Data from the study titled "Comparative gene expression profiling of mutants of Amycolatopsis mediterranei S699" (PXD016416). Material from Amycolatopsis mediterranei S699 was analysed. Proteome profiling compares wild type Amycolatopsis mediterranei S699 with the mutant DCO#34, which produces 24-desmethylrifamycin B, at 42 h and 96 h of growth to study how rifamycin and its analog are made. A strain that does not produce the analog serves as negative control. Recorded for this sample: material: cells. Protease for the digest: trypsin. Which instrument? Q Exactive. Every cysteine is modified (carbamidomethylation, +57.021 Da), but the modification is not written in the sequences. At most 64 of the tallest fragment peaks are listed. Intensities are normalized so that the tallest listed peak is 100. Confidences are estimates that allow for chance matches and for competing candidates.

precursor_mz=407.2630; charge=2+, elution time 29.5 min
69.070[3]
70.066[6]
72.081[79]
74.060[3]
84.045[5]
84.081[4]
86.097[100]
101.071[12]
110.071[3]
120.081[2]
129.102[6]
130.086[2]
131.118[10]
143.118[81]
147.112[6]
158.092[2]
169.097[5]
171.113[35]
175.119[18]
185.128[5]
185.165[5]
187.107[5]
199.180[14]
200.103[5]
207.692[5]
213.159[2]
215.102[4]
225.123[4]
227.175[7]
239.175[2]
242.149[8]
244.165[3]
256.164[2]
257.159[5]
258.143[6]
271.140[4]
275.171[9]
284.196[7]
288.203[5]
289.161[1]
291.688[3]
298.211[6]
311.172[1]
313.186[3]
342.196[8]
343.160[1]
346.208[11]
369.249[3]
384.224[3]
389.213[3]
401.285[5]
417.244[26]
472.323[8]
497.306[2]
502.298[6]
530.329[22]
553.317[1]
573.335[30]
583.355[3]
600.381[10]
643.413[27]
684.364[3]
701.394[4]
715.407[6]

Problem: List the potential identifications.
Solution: AVLLAAQK, probability 99%

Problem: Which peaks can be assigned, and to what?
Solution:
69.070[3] ?
70.066[6] ?
72.081[79] imm V
74.060[3] ?
84.045[5] imm Q-NH3
84.081[4] imm K-NH3
86.097[100] imm L/I
101.071[12] imm Q
110.071[3] ?
120.081[2] ?
129.102[6] y(1)-H2O
130.086[2] y(1)-NH3
131.118[10] ?
143.118[81] a(2)
147.112[6] y(1)
158.092[2] ?
169.097[5] ?
171.113[35] b(2)
175.119[18] ?
185.128[5] int LA
185.165[5] int VL-CO
187.107[5] ?
199.180[14] int LL-CO
200.103[5] int AQ
207.692[5] ?
213.159[2] int VL
215.102[4] ?
225.123[4] ?
227.175[7] int LL
239.175[2] ?
242.149[8] ?
244.165[3] ?
256.164[2] int LAA
257.159[5] y(2)-H2O
258.143[6] y(2)-NH3
271.140[4] int AAQ
275.171[9] y(2)
284.196[7] b(3)
288.203[5] ?
289.161[1] ?
291.688[3] ?
298.211[6] int LLA
311.172[1] ?
313.186[3] ?
342.196[8] ?
343.160[1] ?
346.208[11] y(3)
369.249[3] int LLAA
384.224[3] int LAAQ
389.213[3] ?
401.285[5] ?
417.244[26] y(4)
472.323[8] ?
497.306[2] ?
502.298[6] ?
530.329[22] y(5)
553.317[1] ?
573.335[30] ?
583.355[3] ?
600.381[10] ?
643.413[27] y(6)
684.364[3] ?
701.394[4] ?
715.407[6] ?
Likely co-fragmented peptide: IQALVDR, 2+, precursor 407.74. Ions: 175.12 (y(1)), 242.15 (b(2)), 313.19 (b(3)), 389.21 (y(3)), 502.30 (y(4)), 573.34 (y(5)), 701.39 (y(6))